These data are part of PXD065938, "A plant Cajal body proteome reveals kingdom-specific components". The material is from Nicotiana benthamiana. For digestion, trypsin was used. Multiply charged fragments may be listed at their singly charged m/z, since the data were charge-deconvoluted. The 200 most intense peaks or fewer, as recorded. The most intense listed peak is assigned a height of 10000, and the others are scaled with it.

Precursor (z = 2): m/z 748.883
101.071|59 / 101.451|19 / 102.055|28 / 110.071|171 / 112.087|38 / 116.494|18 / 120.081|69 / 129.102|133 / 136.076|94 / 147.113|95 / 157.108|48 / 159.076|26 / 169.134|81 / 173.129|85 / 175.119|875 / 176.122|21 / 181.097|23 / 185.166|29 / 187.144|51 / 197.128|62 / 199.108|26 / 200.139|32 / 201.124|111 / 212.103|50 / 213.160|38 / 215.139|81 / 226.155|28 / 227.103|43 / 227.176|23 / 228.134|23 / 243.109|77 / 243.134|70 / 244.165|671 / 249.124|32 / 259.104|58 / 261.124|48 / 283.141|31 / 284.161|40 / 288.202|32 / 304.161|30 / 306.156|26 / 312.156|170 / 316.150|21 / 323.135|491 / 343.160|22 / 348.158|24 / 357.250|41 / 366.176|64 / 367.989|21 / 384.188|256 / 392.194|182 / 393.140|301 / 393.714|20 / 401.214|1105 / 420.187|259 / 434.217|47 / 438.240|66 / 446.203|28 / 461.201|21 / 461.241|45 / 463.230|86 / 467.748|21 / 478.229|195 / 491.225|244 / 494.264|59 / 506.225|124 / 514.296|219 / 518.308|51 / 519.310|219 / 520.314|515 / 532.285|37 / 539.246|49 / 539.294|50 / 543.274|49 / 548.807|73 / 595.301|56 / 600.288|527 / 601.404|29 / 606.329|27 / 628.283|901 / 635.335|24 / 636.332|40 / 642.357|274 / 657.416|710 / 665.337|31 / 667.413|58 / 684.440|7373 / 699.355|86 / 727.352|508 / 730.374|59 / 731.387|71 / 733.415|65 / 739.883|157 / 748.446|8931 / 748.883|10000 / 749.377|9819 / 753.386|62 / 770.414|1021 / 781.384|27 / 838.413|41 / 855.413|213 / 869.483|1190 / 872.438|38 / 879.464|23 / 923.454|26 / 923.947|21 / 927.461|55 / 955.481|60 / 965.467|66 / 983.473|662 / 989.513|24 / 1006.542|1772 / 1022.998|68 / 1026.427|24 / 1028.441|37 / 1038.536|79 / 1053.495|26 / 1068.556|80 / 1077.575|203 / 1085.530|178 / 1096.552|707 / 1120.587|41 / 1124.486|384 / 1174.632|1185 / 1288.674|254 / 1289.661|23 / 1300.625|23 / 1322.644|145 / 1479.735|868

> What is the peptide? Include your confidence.
1. (pyro)-QPNPAHVQQLPER (prob. 99%)

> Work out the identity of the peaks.
mz,ion
101.071,imm. Q
102.055,imm. E
110.071,imm. H
112.087,imm. R-NH3
157.108,y1-H2O
175.119,y1
176.122,y1 13C
181.097,a2
199.108,int. PE-CO
200.139,int. VQ-CO
212.103,int. PN
227.103,int. PE
228.134,int. VQ
283.141,int. NPA
304.161,y2
306.156,int. PAH
323.135,b3
384.188,y3-NH3
392.194,a4
401.214,y3
420.187,b4
463.230,a5
491.225,b5
514.296,y4
539.294,y9^2+
600.288,a6
628.283,b6
636.332,y11-NH3^2+
642.357,y5
699.355,a7
727.352,b7
739.883,p-H2O^2+
748.883,p^2+
753.386,y6-NH3
770.414,y6
855.413,b8
869.483,y7
965.467,b9-H2O
983.473,b9
989.513,y8-NH3
1006.542,y8
1068.556,a10
1077.575,y9
1096.552,b10
1174.632,y10
1288.674,y11
1322.644,b12

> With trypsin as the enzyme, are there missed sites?
No, none.

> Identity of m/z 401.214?
The ion at m/z 401.214 is y3, corresponding to the last 3 residues (PER), charge 1+.